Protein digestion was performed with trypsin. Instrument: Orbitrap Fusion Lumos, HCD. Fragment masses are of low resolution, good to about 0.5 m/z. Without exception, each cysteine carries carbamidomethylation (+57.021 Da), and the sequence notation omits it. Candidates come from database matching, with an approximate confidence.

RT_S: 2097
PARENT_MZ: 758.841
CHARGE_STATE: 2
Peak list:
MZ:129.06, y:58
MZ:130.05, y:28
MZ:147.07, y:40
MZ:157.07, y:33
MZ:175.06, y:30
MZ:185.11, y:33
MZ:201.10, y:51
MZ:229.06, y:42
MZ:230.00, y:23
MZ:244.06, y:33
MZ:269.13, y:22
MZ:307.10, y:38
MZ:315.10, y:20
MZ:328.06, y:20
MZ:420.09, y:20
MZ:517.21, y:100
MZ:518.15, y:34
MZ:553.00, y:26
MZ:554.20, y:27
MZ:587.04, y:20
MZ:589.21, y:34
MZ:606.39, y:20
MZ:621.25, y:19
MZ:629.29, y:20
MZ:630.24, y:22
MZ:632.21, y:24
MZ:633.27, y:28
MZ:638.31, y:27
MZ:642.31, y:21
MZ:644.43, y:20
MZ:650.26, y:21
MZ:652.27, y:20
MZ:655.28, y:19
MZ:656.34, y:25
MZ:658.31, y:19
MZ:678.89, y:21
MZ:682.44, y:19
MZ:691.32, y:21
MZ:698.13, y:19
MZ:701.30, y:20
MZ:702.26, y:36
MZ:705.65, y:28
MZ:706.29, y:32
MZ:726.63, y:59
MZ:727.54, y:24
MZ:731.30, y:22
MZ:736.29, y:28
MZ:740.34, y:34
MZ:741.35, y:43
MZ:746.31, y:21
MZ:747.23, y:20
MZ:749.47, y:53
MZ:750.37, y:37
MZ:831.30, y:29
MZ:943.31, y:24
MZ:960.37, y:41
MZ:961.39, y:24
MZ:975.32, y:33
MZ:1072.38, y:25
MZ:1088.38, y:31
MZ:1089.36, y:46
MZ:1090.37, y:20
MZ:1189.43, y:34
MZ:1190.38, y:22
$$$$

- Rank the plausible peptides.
    IADGANNDNDPLCK (prob. 99%)

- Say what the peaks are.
  y_1 147.07, y_2 307.10, y_3 420.09, y_4 517.21, y_5 632.21, y_6 746.31, y_8 975.32, y_9 1089.36, y_13^2+ 702.26, b_2 185.11, b_7 656.34, y_1-18 129.06, y_9-17 1072.38, b_7-18 638.31, a_2 157.07, precursor-18^2+ 749.47, y_4 M+1 518.15, y_9 M+1 1090.37

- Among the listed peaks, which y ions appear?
  y1, y2, y3, y4, y5, y6, y8, y9 and y13.

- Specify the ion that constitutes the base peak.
  The peak at m/z 517.21 is assigned to y_4, which represents the last 4 residues (PLCK), charge 1+.

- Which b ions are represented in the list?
  b2 and b7.

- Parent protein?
  N-acetyl-D-glucosamine kinase (A0A913Y0E0), residues 222 to 235.